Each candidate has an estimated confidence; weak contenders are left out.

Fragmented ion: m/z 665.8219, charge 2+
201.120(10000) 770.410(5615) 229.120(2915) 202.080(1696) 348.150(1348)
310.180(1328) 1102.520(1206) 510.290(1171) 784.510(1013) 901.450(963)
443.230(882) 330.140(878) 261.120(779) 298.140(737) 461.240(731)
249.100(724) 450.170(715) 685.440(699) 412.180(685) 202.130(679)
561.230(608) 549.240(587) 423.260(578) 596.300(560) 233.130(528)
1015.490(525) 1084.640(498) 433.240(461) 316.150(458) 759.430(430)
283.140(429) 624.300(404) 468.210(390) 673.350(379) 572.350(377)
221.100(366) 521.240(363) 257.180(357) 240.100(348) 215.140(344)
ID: DLSNMPYSLYK
Probability: 0.99
Mods: none; Formula: C60H91N13O19S; Monoisotopic mass: 1329.6275 Da; Precursor mass error: +1.3 ppm; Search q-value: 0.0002
Fragment matches: 201.120 is a2 | 202.080 is int. SN | 229.120 is b2 | 298.140 is b3-H2O | 310.180 is y2 | 316.150 is b3 | 412.180 is b4-H2O | 423.260 is y3 | 461.240 is int. PYSL | 510.290 is y4 | 561.230 is b5 | 624.300 is int. PYSLY | 673.350 is y5 | 770.410 is y6 | 901.450 is y7 | 1015.490 is y8 | 1102.520 is y9

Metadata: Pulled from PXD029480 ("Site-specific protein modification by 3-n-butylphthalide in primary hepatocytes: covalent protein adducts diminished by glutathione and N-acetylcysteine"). Taxon: Rattus norvegicus. The protease used was trypsin. Mass spectrometer: Q Exactive HF-X.